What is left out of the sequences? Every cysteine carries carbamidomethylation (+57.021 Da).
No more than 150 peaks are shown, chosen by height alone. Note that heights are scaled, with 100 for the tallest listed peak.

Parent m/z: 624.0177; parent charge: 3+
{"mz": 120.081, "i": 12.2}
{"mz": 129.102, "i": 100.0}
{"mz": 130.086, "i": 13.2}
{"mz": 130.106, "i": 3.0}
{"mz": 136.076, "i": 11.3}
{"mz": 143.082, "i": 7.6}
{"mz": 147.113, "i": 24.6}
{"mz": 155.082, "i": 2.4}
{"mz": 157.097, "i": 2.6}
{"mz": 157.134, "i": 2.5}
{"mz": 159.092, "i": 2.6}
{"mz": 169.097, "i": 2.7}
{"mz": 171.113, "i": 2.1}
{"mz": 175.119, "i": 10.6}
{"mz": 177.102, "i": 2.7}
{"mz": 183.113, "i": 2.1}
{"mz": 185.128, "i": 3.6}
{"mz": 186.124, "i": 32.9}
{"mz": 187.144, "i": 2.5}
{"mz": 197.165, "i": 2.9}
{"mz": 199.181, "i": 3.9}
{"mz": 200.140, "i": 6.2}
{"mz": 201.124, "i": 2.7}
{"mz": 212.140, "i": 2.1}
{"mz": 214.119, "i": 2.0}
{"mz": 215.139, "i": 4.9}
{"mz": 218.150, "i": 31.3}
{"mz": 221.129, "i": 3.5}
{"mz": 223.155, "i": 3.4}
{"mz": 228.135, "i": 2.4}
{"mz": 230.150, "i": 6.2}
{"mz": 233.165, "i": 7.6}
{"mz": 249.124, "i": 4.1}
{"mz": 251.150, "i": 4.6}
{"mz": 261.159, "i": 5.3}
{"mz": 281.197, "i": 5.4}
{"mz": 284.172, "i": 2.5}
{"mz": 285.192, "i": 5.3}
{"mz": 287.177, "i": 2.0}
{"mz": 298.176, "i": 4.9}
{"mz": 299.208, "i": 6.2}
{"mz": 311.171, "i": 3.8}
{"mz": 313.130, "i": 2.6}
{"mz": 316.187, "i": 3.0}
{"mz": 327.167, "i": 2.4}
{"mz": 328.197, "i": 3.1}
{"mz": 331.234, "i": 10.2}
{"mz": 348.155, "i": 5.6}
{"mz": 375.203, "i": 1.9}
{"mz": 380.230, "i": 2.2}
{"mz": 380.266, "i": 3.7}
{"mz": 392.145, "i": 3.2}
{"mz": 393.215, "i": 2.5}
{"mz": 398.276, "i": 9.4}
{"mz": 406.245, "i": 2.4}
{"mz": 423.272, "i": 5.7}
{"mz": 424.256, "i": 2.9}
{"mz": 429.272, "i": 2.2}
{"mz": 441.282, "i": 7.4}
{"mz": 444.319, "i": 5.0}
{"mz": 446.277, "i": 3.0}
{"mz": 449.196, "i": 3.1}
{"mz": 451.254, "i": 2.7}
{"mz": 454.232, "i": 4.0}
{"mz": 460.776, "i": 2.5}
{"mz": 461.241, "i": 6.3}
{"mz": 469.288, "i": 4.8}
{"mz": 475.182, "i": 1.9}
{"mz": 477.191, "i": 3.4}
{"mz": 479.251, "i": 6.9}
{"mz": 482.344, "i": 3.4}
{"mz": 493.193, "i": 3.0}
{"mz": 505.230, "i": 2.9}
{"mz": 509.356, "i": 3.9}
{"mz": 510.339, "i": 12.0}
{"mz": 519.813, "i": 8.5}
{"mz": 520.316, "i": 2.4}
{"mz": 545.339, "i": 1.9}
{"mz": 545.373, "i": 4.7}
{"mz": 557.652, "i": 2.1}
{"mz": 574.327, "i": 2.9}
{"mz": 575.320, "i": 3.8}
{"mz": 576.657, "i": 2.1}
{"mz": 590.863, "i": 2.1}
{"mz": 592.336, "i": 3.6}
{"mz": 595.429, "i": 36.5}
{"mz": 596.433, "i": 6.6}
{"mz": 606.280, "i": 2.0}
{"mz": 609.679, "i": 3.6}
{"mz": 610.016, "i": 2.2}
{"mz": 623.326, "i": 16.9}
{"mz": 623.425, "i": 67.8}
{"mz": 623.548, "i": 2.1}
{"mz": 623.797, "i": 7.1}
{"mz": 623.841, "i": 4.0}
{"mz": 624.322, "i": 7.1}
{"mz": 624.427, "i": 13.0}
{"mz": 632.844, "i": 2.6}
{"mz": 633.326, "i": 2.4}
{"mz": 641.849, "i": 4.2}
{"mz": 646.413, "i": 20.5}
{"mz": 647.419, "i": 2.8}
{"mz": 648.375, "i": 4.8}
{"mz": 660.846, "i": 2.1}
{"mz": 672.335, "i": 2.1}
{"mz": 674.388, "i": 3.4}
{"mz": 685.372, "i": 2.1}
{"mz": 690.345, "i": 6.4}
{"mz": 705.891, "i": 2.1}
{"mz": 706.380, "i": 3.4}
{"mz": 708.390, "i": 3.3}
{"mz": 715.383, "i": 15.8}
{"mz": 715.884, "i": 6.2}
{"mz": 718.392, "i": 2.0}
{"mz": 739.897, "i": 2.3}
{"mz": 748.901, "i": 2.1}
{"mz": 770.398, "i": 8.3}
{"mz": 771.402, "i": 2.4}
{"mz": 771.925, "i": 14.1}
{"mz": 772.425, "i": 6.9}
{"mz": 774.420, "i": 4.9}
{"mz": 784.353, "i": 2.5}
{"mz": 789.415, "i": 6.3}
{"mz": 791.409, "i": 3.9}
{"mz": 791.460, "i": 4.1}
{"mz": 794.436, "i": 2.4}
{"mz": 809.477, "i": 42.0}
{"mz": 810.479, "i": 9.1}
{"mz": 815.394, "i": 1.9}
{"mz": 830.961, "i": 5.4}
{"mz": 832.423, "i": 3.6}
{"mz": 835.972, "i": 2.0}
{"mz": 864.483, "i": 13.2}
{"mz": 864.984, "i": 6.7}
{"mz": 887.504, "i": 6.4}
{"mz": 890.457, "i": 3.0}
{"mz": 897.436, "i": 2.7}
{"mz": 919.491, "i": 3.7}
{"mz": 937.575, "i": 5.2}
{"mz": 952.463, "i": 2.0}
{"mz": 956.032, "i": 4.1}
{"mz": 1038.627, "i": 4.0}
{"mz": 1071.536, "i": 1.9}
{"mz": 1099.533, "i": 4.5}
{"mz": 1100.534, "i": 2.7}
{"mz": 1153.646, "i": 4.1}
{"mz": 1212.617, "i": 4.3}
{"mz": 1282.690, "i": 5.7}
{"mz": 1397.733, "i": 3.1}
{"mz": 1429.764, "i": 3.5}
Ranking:
  [+43.0058]-VGKLFEDTKYTTLIAK (0.99)
Formula: C86H140N20O26
Theoretical neutral mass: 1869.0248 Da
Share of listed intensity explained: 56%
Source protein: Testin (TES, Q9UGI8)
Order not fixed by the main ion series: none
Assigned peaks:
ion	m/z
immonium F	120.081
y1-H2O	129.102
y1-NH3	130.086
y1-H2O iso1	130.106
immonium Y	136.076
b1	143.082
y1	147.113
IA-CO internal	157.134
IA internal	185.128
GK internal	186.124
TL-CO internal	187.144
y2-H2O	200.140
y2-NH3	201.124
b4-H2O²⁺	212.140
TL internal	215.139
y2	218.150
TK internal	230.150
LF-CO internal	233.165
LF internal	261.159
TTL-H2O internal	298.176
GKL internal	299.208
b3-NH3	311.171
TTL internal	316.187
b3	328.197
y3	331.234
TKY-H2O internal	375.203
FED internal	392.145
TKY internal	393.215
b4-H2O	423.272
b4-NH3	424.256
TTLI internal	429.272
b4	441.282
y4	444.319
GKLF internal	446.277
y8-NH3²⁺	460.776
y8²⁺	469.288
YTTL internal	479.251
FEDT internal	493.193
LFED internal	505.230
y9²⁺	519.813
y9²⁺ iso1	520.316
y14³⁺	557.652
y15³⁺	576.657
y11-H2O²⁺	632.844
y11²⁺	641.849
y6	646.413
y6 iso1	647.419
y12-H2O²⁺	706.380
y12²⁺	715.383
y12²⁺ iso1	715.884
y13²⁺	771.925
y13²⁺ iso1	772.425
y7-H2O	791.460
y7	809.477
y7 iso1	810.479
b7-NH3	815.394
b7	832.423
y14²⁺	835.972
y15²⁺	864.483
y15²⁺ iso1	864.984
y8	937.575
y9	1038.627
y10	1153.646
y11	1282.690
y12	1429.764

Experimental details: The sample derives from Homo sapiens. The sample: clinical group: histologically normal; time: adult; material: natural killer cells; extract: basic reversed-phase peptide fractionation; method: basic reversed-phase fractionation, LTQ Orbitrap Elite; fraction: 24. The proteins were cleaved with trypsin. Fragmentation used: HCD.